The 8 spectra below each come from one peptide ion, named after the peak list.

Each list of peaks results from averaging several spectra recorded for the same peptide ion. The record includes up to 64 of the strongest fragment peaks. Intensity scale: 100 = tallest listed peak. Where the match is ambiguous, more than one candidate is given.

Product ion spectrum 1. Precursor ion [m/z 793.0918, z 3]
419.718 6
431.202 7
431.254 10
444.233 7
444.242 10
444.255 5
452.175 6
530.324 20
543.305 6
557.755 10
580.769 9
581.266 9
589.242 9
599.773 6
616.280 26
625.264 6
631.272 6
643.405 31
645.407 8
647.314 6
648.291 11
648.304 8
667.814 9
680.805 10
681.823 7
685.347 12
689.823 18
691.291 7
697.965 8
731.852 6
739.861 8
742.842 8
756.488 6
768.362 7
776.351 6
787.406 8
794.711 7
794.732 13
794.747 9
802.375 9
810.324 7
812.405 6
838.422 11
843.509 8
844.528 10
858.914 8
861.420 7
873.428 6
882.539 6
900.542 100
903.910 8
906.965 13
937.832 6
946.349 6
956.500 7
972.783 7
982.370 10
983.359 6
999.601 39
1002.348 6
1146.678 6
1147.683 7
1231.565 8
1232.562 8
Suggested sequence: KVDTVDTTGAGDAFVGSLLVNVAK
Certainty: highly likely
Runners-up: n/a
Modifications: none | Calculated mass: 2376.2537 Da | Bonds covered: 11 of 23 | From protein: Fructokinase-2 (FRK2, Q6XZ78) | Protein's organism: Zea mays | Residues the ladder does not order: K1-T4, D6-D12, N21-K24
Explained peaks:
431.25,y4
530.32,y5 +V
643.41,y6 +L
756.49,y7 +L
843.51,y8 +S
900.54,y9 +G
999.60,y10 +V
1146.68,y11 +F
444.24,b4
543.31,b5 +V
580.77,b12 2+
1231.57,b13 +A
616.28,b13 2+
689.82,b14 2+ +F
882.54,y9-H2O
680.81,b14-H2O 2+
802.38,b17-H2O 2+
858.91,b18-H2O 2+
787.41,parent-NH3 3+
581.27,b12 2+ isotope
1147.68,y11 isotope
1232.56,b13 isotope

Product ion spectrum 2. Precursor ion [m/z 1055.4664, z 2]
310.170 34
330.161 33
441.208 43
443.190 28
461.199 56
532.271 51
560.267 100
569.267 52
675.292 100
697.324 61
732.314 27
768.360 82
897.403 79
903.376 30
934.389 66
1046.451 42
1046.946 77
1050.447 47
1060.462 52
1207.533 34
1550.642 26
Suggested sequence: LESMVDGGNFYEAQQMYK
Certainty: almost certain
Runners-up: n/a
Modifications: none | Calculated mass: 2108.9183 Da | Bonds covered: 14 of 17 | Residues the ladder does not order: L1-E2, G8-N9, Y17-K18
Explained peaks:
310.17,y2 +YK
441.21,y3 +M
569.27,y4 +Q
697.32,y5 +Q
768.36,y6 +A
897.40,y7 +E
1060.46,y8 +Y
1207.53,y9 +F
1550.64,y13
934.39,y16 2+ +SMV
330.16,b3 +LES
461.20,b4 +M
560.27,b5 +V
675.29,b6 +D
732.31,b7 +G
903.38,b9 +GN
1050.45,b10 +F
443.19,b4-H2O
532.27,a5
1046.45,parent-H2O 2+
1046.95,parent-NH3 2+

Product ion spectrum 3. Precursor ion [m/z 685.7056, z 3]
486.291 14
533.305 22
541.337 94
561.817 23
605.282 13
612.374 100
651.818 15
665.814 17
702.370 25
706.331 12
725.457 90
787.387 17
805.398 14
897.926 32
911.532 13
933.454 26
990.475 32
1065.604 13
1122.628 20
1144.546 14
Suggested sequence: IASGEFTVQGPGWIAPLVGR
Certainty: highly likely
Runners-up: n/a
Modifications: none | Calculated mass: 2054.0949 Da | Bonds covered: 9 of 19 | Residues the ladder does not order: I1-F6, P11-G12, P16-R20
Explained peaks:
541.34,y5
612.37,y6 +A
725.46,y7 +I
911.53,y8 +W
1065.60,y10 +PG
533.31,y10 2+
1122.63,y11 +G
561.82,y11 2+
605.28,b6
706.33,b7 +T
805.40,b8 +V
933.45,b9 +Q
990.48,b10 +G
1144.55,b12 +PG
787.39,b8-H2O

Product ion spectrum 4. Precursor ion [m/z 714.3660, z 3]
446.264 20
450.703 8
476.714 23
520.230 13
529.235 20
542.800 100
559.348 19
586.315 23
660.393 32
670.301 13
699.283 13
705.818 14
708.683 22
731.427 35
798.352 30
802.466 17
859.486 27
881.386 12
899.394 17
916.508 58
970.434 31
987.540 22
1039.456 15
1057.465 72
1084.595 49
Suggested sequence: KPDDN(deam)GAVTASPAGGAATLGLTR
Certainty: almost certain
Runners-up: n/a
Modifications: deamidation on N5 | Calculated mass: 2140.0760 Da | Bonds covered: 13 of 22 | Residues the ladder does not order: K1-A7, G20-R23
Explained peaks:
446.26,y4
559.35,y5 +L
660.39,y6 +T
731.43,y7 +A
802.47,y8 +A
859.49,y9 +G
916.51,y10 +G
987.54,y11 +A
1084.60,y12 +P
542.80,y12 2+
586.32,y13 2+ +S
699.28,b7
798.35,b8 +V
899.39,b9 +T
970.43,b10 +A
1057.47,b11 +S
529.24,b11 2+
670.30,b15 2+
705.82,b16 2+ +A
881.39,b9-H2O
476.71,b10-H2O 2+
1039.46,b11-H2O
520.23,b11-H2O 2+
708.68,parent-NH3 3+

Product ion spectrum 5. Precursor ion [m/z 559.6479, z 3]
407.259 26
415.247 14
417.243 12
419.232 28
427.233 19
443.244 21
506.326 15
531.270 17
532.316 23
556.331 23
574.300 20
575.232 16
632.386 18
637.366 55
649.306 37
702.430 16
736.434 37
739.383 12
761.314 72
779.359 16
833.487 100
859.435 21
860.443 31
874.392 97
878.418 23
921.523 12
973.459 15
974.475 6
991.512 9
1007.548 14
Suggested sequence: LESLINSSPVMVFIK
Certainty: almost certain
Runners-up: n/a
Modifications: none | Calculated mass: 1675.9219 Da | Bonds covered: 8 of 14 | Residues the ladder does not order: L1-L4, F13-K15
Explained peaks:
407.26,y3 +FIK
506.33,y4 +V
637.37,y5 +M
736.43,y6 +V
833.49,y7 +P
417.24,y7 2+
1007.55,y9 +SS
443.24,b4
556.33,b5 +I
739.38,b7-H2O
415.25,a4
427.23,internal-PVMV
574.30,internal-PVMVF

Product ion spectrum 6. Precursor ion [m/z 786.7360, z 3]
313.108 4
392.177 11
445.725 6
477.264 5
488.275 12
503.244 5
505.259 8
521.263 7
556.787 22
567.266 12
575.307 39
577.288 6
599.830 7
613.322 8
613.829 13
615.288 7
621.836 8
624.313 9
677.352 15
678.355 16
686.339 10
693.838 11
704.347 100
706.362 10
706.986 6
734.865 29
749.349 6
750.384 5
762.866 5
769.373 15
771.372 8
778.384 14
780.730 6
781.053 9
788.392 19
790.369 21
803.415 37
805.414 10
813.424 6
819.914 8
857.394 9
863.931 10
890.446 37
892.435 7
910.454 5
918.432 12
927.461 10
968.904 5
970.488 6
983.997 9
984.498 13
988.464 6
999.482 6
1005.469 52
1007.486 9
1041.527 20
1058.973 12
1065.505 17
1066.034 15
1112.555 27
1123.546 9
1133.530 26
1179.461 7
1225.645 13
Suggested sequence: IDYLQSHLAALQDSVESGANVK
Certainty: almost certain
Runners-up: n/a
Modifications: none | Calculated mass: 2357.1863 Da | Bonds covered: 14 of 21 | Residues the ladder does not order: I1-Y3, Q5-S6, G18-K22
Explained peaks:
488.28,y5
575.31,y6 +S
704.35,y7 +E
803.42,y8 +V
890.45,y9 +S
445.73,y9 2+
1005.47,y10 +D
503.24,y10 2+
1133.53,y11 +Q
567.27,y11 2+
819.91,y16 2+
927.46,y18 2+ +QS
984.00,y19 2+ +L
392.18,b3 +IDY
505.26,b4 +L
857.39,b7 +QSH
970.49,b8 +L
1041.53,b9 +A
521.26,b9 2+
1112.56,b10 +A
556.79,b10 2+
1225.65,b11 +L
613.32,b11 2+
677.35,b12 2+ +Q
734.87,b13 2+ +D
778.38,b14 2+ +S
892.44,b16 2+ +VE
686.34,y7-H2O
615.29,y12-NH3 2+
769.37,b14-H2O 2+
477.26,a4
780.73,parent-H2O 3+
781.05,parent-NH3 3+
984.50,y19 2+ isotope

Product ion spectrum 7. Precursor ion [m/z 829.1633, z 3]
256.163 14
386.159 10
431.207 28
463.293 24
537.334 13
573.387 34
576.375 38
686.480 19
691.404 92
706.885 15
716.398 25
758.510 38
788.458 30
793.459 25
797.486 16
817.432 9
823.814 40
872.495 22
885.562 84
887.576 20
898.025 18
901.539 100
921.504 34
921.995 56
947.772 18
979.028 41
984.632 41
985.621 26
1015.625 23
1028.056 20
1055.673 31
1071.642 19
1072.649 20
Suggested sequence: HVLLLDPILGTGNSAVQAISLLLK
Certainty: highly likely
Runners-up: n/a
Modifications: none | Calculated mass: 2484.4679 Da | Bonds covered: 11 of 23 | Residues the ladder does not order: H1-L4, L9-G10, T11-S14, Q17-A18, S20-K24
Explained peaks:
573.39,y5
686.48,y6 +I
885.56,y8 +QA
984.63,y9 +V
1055.67,y10 +A
898.03,y18 2+
463.29,b4
576.38,b5 +L
691.40,b6 +D
788.46,b7 +P
901.54,b8 +I
1071.64,b10 +LG
706.89,b14-H2O 2+
985.62,y9 isotope
1072.65,b10 isotope

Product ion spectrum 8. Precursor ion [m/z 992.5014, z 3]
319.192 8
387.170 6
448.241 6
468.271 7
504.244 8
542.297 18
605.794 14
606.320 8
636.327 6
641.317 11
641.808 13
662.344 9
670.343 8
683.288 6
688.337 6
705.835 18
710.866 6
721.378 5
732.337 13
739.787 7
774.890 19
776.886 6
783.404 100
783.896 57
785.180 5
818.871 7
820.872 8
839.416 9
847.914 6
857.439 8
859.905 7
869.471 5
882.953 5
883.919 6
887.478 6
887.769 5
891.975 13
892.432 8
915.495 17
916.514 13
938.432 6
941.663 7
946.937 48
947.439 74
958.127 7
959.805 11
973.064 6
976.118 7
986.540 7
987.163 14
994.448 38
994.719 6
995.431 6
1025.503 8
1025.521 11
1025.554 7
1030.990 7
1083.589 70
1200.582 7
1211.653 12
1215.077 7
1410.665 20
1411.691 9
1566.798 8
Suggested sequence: HPAPTPSPAPAWAEPEQQPAPVTAVEATK
Certainty: highly likely
Runners-up: n/a
Modifications: none | Calculated mass: 2974.4825 Da | Bonds covered: 13 of 28 | Residues the ladder does not order: H1-T5, P6-S7, P8-W12, P15-E16, P21-A24, A27-K29
Explained peaks:
319.19,y3 +ATK
448.24,y4 +E
915.50,y9
986.54,y10 +A
1083.59,y11 +P
542.30,y11 2+
1211.65,y12 +Q
606.32,y12 2+
670.34,y13 2+ +Q
783.40,y15 2+ +PE
847.91,y16 2+ +E
504.24,b5
688.34,b7 +PS
605.79,b12 2+
641.32,b13 2+ +A
1410.67,b14 +E
705.84,b14 2+
818.87,b16 2+ +PE
946.94,b18 2+ +QQ
995.43,b19 2+ +P
1030.99,b20 2+ +A
1215.08,b24 2+
774.89,y15-NH3 2+
839.42,y16-NH3 2+
938.43,b18-NH3 2+
468.27,internal-PVTAV
641.81,b13 2+ isotope
783.90,y15 2+ isotope
916.51,y9 isotope
947.44,b18 2+ isotope
1411.69,b14 isotope

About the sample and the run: Sampled organism(s): Zea mays. Tandem mass spectra were obtained by CID.